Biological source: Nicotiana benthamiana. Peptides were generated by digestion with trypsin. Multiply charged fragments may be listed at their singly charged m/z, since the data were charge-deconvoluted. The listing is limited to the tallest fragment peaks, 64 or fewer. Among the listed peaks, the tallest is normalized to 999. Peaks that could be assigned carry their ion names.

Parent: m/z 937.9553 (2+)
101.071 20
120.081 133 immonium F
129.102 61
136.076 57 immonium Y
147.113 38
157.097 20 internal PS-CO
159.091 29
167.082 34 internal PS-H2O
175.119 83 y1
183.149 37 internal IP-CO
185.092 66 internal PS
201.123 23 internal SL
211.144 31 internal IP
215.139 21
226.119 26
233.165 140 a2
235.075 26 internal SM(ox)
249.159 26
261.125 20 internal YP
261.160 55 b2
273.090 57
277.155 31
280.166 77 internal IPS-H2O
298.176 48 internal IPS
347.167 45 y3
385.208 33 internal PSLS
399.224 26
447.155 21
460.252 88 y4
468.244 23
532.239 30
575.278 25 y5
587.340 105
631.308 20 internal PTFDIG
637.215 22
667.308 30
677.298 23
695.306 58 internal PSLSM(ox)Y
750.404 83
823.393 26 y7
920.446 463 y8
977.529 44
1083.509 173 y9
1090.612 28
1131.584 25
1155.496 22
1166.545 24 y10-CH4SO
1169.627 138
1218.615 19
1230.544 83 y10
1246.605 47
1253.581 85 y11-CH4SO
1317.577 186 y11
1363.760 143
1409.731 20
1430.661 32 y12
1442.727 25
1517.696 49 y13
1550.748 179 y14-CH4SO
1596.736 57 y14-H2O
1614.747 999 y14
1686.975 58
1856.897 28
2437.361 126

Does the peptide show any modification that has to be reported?
Yes, modified as follows: oxidation on M7.

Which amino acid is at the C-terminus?
Arginine, i.e. R.

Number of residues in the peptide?
It contains 16 residues.

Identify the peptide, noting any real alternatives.
FIPSLSM(ox)YPTFDIGDR [almost certain, 99%]

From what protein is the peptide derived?
signal peptidase I (LOC107799582, A0A1S4ANF9, Nicotiana tabacum), residues 143 to 158.

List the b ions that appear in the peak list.
b2.

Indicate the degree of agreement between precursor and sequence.
The m/z should be 937.9533 in theory, so the error is +2.1 ppm.